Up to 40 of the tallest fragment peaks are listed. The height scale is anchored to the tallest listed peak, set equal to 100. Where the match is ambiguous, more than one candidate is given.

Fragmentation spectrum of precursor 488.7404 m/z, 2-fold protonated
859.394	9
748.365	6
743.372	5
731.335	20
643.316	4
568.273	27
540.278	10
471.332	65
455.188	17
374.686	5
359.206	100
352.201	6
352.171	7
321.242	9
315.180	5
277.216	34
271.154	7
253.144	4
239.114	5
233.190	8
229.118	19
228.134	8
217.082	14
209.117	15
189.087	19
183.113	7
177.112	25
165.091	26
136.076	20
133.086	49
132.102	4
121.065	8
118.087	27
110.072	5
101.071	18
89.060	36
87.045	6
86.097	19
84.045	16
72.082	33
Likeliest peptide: SETHIYQV (firm)
Mods: none
Elemental formula: C43H65N11O15
Calculated monoisotopic mass: 975.4662 Da
Explained intensity: 40%
Backbone bonds with an ion: 5 of 7
Protein: Cleavage and polyadenylation specificity factor subunit 2 (CPSF2, Q9P2I0)
Observed mass: 975.466 Da
Order not shown by the fragments: S1-E2, T3-H4
Matched peaks:
859.394	9 b7
748.365	6 none
743.372	5 y6-17
731.335	20 b6
643.316	4 none
568.273	27 b5
540.278	10 a5
471.332	65 none
455.188	17 b4
374.686	5 none
359.206	100 none
352.201	6 int(THI)
352.171	7 none
321.242	9 none
315.180	5 none
277.216	34 none
271.154	7 none
253.144	4 none
239.114	5 none
233.190	8 none
229.118	19 y2-17
228.134	8 y2-18
217.082	14 b2
209.117	15 none
189.087	19 a2
183.113	7 none
177.112	25 none
165.091	26 none
136.076	20 imm. Y
133.086	49 none
132.102	4 none
121.065	8 none
118.087	27 y1
110.072	5 imm. H
101.071	18 imm. Q
89.060	36 none
87.045	6 none
86.097	19 imm. L/I
84.045	16 imm. E-18
72.082	33 imm. V

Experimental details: Species of origin: Homo sapiens. Sample details: strain: HMy2.C1R transfected with HLA-B*40:02; material: B lymphoblastoid cells; extract: HLA class I-bound peptides (W6/32 immunoaffinity, acid elution). Protease treatment was omitted before the peptides were measured. Run on Q Exactive, fragmented with HCD.